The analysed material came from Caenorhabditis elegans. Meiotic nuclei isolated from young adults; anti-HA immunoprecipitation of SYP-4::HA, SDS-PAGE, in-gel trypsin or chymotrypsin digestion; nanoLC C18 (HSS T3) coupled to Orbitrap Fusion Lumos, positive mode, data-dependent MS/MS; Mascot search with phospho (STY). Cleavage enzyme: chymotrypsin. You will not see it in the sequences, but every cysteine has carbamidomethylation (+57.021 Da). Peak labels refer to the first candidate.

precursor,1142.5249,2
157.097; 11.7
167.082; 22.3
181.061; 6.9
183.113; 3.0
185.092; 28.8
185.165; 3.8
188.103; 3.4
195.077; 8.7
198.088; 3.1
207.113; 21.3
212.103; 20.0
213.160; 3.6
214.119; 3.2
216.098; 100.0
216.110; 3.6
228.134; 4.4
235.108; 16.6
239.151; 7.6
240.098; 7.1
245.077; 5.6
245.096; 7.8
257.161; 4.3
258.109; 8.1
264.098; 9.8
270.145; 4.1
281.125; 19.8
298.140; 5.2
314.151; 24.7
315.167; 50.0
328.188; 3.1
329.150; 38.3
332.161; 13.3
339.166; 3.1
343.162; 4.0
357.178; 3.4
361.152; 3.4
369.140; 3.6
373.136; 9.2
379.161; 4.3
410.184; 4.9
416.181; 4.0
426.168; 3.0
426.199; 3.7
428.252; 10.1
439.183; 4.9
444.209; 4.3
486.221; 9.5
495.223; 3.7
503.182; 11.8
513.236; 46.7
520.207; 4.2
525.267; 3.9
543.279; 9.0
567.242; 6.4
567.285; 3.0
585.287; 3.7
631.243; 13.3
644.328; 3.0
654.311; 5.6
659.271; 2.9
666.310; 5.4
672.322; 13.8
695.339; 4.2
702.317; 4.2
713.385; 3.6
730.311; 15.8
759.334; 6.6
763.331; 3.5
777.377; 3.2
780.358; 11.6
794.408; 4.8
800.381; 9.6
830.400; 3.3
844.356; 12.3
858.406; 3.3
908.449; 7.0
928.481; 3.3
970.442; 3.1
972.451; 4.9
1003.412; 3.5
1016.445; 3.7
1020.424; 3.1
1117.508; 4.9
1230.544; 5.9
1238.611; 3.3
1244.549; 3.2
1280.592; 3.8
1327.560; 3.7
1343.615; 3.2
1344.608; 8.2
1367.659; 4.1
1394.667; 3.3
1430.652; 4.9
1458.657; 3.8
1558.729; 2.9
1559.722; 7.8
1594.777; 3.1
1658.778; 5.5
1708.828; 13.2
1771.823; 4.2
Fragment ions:
mz,ion
329.150,y_2
416.181,y_3
513.236,y_4
216.098,b_2
315.167,b_3
428.252,b_4
543.279,b_5
672.322,b_6
800.381,b_7
928.481,b_8
1430.652,b_12
1771.823,b_15
495.223,y_4-H2O
198.088,b_2-H2O
298.140,b_3-NH3
525.267,b_5-H2O
654.311,b_6-H2O
188.103,a_2
644.328,a_6
314.151,PSF-H2O internal
328.188,VLD internal
332.161,PSF internal
339.166,EQV-H2O internal
357.178,EQV internal
373.136,DEQ internal
486.221,LDEQ internal
503.182,PM(+15.99)EE internal
631.243,PM(+15.99)EEQ internal
730.311,PM(+15.99)EEQV internal
Match: SQVLDEQKPM(+15.99)EEQVNPSFY
Conf.: 0.99
Mods: oxidation on M10
Chemical formula: C99H150N24O36S
Monoisotopic mass: 2283.0365 Da
Error: -0.6 ppm
Matched intensity: 48%
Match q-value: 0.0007
Measured neutral mass: 2283.035 Da